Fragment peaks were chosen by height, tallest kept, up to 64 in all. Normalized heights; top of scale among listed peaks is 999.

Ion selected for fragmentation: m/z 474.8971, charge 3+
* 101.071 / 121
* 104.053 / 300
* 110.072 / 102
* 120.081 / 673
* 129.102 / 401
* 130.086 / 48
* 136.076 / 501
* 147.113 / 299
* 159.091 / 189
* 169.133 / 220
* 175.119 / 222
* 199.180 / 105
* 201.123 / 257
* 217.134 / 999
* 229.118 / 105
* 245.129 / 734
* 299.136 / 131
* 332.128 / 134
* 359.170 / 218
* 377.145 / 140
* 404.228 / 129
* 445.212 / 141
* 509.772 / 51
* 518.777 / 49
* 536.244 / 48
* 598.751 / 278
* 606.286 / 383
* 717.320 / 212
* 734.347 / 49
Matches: {"LMAEMLQSDWAK": 0.75, "LMAEMIQSDWAK": 0.25}
Annotation, taking the likeliest candidate: {"147.113": "y(1)", "404.228": "y(3)", "606.286": "y(5)", "734.347": "y(6)", "245.129": "b(2)", "445.212": "b(4)", "129.102": "y(1)-H2O", "130.086": "y(1)-NH3", "201.123": "y(2)-NH3", "717.320": "y(6)-NH3", "217.134": "a(2)", "332.128": "internal MAE", "101.071": "immonium Q", "104.053": "immonium M", "159.091": "immonium W"}

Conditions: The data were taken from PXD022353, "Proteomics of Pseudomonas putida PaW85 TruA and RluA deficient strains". The sample analysed here came from Pseudomonas putida KT2440. Experimental condition: strain: PaW85 (KT2440 isogenic); material: whole cells; genotype: wild type; medium: M9 glucose + casamino acids; time: mid-log phase. Proteins were cut into peptides with trypsin. Instrument | LTQ Orbitrap XL.